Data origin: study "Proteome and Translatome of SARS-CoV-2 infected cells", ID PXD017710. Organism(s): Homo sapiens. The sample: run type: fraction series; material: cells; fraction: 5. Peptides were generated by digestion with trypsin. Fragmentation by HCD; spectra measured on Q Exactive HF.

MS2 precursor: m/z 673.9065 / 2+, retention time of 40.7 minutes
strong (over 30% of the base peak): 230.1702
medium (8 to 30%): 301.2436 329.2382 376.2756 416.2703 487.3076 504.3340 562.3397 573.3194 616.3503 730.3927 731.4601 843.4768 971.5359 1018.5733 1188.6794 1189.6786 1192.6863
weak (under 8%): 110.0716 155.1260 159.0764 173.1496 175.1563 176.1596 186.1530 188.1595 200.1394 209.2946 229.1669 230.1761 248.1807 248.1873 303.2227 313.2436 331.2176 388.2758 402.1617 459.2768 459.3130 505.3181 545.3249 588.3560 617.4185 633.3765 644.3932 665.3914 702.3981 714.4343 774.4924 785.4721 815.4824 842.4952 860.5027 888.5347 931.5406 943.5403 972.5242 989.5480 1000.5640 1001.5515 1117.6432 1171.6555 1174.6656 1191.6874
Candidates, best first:
1) (tmt)-VSAENLQK(tmt) (high)
Formula: C53[13C]8H105N13[15N]2O18
Calculated monoisotopic mass: 1345.7971 Da
Precursor mass error: +1.0 ppm
Intensity explained: 64%
Bonds covered: 7 of 7
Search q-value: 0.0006
From protein: Protein diaphanous homolog 1 (DIAPH1, O60610)
Position in protein: 1050-1057
Order not fixed by the main ion series: none
Labelled peaks: tag ion at 230.1702 | y1 at 376.2756 | b5 at 730.3927 | b1 at 329.2382 | a1 at 301.2436 | y2 at 504.3340 | b4 at 616.3503 | b2 at 416.2703 | y7 at 1018.5733 | b7 at 971.5359 | b3 at 487.3076 | y4 at 731.4601 | b6 at 843.4768 | y3 at 617.4185 | y5 at 860.5027 | a4 at 588.3560 | a3 at 459.3130 | parent-NH3^2 at 665.3914 | y5-H2O at 842.4952 | a6 at 815.4824 | y6 at 931.5406 | a5 at 702.3981 | a7 at 943.5403 | y4-NH3 at 714.4343 | internal-SA at 159.0764 | y7-H2O at 1000.5640 | internal-SAEN at 402.1617 | a2 at 388.2758 | y7-NH3 at 1001.5515